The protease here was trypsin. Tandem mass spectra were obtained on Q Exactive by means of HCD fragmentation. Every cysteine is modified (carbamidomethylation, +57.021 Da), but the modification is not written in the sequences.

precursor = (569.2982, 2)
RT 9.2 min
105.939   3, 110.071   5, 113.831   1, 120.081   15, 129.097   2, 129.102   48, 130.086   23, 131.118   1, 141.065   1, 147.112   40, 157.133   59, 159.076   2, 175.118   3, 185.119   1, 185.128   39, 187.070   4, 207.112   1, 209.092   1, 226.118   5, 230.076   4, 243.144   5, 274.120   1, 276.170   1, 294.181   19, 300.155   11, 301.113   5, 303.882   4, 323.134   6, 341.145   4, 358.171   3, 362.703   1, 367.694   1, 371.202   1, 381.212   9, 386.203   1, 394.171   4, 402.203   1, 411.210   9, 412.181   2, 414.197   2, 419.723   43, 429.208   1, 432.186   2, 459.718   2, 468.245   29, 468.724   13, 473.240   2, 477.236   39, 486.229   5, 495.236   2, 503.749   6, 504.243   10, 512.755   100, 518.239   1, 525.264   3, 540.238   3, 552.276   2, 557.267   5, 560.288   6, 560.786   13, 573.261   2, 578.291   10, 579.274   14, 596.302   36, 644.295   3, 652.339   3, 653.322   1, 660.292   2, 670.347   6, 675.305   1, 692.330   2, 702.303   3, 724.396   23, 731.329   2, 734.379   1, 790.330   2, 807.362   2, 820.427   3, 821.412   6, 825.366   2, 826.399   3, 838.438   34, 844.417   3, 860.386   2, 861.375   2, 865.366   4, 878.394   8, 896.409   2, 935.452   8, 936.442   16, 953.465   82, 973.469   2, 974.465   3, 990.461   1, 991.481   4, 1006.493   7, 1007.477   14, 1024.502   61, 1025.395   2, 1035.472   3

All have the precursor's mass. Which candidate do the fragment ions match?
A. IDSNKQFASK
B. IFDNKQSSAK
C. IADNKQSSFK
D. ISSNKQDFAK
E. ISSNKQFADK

Option C. Compare the matched b and y ions: 4 for A, 4 for B, 19 for C, 5 for D and 5 for E.

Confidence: 99%
Fragment annotation: 147.112 (y1), 294.181 (y2), 381.212 (y3), 468.245 (y4), 596.302 (y5), 724.396 (y6), 362.703 (y6++), 838.438 (y7), 419.723 (y7++), 953.465 (y8), 477.236 (y8++), 1024.502 (y9), 512.755 (y9++), 185.128 (b2), 300.155 (b3), 414.197 (b4), 670.347 (b6), 844.417 (b8), 991.481 (b9), 129.102 (y1-H2O), 130.086 (y1-NH3), 276.170 (y2-H2O), 578.291 (y5-H2O), 579.274 (y5-NH3), 820.427 (y7-H2O), 821.412 (y7-NH3), 411.210 (y7-NH3++), 935.452 (y8-H2O), 936.442 (y8-NH3), 468.724 (y8-NH3++), 1006.493 (y9-H2O), 1007.477 (y9-NH3), 503.749 (y9-H2O++), 504.243 (y9-NH3++), 525.264 (b5-NH3), 652.339 (b6-H2O), 653.322 (b6-NH3), 826.399 (b8-H2O), 973.469 (b9-H2O), 157.133 (a2), 386.203 (a4), 560.288 (prec-H2O++), 560.786 (prec-NH3++), 159.076 (internal AD-CO), 187.070 (internal AD), 230.076 (internal DN), 243.144 (internal NK), 301.113 (internal ADN), 358.171 (internal DNK), 371.202 (internal NKQ), 429.208 (internal ADNK), 486.229 (internal DNKQ), 120.081 (Imm-F)